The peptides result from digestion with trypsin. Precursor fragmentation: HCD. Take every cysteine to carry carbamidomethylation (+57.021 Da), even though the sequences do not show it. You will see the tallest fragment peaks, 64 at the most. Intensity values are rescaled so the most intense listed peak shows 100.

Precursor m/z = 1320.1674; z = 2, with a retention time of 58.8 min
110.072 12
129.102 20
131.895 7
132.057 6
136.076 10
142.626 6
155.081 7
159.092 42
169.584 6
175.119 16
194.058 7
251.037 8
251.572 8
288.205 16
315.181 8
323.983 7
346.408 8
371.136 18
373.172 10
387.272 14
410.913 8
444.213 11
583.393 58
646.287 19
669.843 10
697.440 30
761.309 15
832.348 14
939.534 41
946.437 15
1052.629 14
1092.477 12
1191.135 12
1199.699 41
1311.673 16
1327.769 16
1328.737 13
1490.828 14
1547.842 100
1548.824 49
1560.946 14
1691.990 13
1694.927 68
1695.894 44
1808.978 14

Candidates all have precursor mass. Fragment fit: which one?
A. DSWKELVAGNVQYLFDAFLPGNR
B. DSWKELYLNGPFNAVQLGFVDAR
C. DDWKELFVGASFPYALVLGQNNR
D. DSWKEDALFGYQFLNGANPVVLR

D, peptide DSWKEDALFGYQFLNGANPVVLR. Counting the matched b and y ions gives 2 for A, 2 for B, 1 for C and 15 for D.

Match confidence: 99%
Annotation:
* 136.076 = immonium Y
* 159.092 = immonium W
* 175.119 = y1
* 288.205 = y2
* 315.181 = int(WK)
* 371.136 = b3-H2O
* 373.172 = int(KED)
* 387.272 = y3
* 444.213 = int(KEDA)
* 583.393 = y5
* 646.287 = b5
* 697.440 = y6
* 761.309 = b6
* 832.348 = b7
* 939.534 = y9
* 1052.629 = y10
* 1199.699 = y11
* 1311.673 = p-NH3++
* 1327.769 = y12
* 1490.828 = y13
* 1547.842 = y14
* 1694.927 = y15